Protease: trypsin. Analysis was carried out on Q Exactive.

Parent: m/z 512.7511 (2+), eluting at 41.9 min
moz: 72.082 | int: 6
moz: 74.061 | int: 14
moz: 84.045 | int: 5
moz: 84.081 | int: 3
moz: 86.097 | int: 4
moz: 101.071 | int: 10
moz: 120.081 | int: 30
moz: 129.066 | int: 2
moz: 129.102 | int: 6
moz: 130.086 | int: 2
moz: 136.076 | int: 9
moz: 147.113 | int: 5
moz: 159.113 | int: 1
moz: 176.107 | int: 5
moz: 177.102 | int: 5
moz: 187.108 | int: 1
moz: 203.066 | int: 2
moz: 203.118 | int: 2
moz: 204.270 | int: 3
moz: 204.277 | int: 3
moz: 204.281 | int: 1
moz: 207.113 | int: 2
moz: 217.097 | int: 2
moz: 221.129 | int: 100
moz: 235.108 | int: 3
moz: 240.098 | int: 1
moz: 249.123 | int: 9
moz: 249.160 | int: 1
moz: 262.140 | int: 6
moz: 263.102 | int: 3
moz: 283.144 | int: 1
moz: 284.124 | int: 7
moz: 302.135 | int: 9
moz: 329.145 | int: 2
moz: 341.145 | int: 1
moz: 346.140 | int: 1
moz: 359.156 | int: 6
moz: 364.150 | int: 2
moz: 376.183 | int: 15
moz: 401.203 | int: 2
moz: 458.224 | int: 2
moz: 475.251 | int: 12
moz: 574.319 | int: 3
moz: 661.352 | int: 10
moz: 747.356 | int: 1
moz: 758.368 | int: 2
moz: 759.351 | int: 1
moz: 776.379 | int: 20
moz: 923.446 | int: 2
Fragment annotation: y1 at 147.113, y2 at 262.140, y3 at 376.183, y4 at 475.251, y5 at 574.319, y6 at 661.352, y7 at 776.379, y8 at 923.446, b2 at 249.123, b3 at 364.150, y1-H2O at 129.102, y1-NH3 at 130.086, y3-NH3 at 359.156, y4-NH3 at 458.224, y7-H2O at 758.368, y7-NH3 at 759.351, b3-H2O at 346.140, a1 at 74.061, a2 at 221.129, int(SV-CO) at 159.113, int(SV) at 187.108, int(DS) at 203.066, int(FD-CO) at 235.108, int(FD) at 263.102, int(DSV-H2O) at 284.124, int(DSV) at 302.135, int(VND) at 329.145, int(DSVV) at 401.203, Imm-V at 72.082, Imm-K-NH3 at 84.081, Imm-F at 120.081
Likeliest peptide: TFDSVVNDK (prob. 0.99)
Modifications: none; Mass error: +0.3 ppm; Backbone bonds with an ion: 8 of 8; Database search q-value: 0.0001; Neutral mass: 1023.488 Da; Order not shown by the fragments: none